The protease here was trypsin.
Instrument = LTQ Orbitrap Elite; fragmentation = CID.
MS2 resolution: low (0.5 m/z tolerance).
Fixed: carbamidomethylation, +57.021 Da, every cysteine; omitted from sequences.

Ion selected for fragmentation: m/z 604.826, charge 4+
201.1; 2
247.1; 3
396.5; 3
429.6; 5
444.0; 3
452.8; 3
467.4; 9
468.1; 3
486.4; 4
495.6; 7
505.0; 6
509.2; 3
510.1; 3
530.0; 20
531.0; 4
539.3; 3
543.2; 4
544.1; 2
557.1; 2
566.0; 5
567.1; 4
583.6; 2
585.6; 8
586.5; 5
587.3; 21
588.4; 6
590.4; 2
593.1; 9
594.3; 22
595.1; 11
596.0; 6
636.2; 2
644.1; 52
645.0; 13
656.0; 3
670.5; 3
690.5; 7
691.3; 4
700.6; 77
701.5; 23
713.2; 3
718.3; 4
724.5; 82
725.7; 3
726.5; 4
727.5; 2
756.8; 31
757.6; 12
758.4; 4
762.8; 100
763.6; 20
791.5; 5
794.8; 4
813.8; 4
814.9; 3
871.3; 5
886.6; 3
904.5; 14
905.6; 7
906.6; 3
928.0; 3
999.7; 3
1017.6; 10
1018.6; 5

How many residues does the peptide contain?
21 residues.

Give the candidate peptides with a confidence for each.
1) MDTSKLDLILVEGFKHEEIAK, 0.99

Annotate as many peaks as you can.
- b2, 247.1
- y12³⁺, 467.4
- y9²⁺, 530.0
- b10²⁺, 566.0
- y10²⁺, 594.3
- y11²⁺, 644.1
- y12²⁺, 700.6
- y19³⁺, 724.5
- y6, 726.5
- y13²⁺, 756.8
- y20³⁺, 762.8
- b7, 791.5
- b8, 904.5
- b8 iso1, 905.6
- b9, 1017.6
- b9 iso1, 1018.6

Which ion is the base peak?
m/z 762.8 corresponds to y20³⁺, i.e. the last 20 residues (DTSKLDLILVEGFKHEEIAK), charge 3+.

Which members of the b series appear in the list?
b2, b7, b8, b9 and b10.

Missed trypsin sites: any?
Uncut after K5 and K15; total 2.

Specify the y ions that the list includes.
y6, y9, y10, y11, y12, y13, y19 and y20.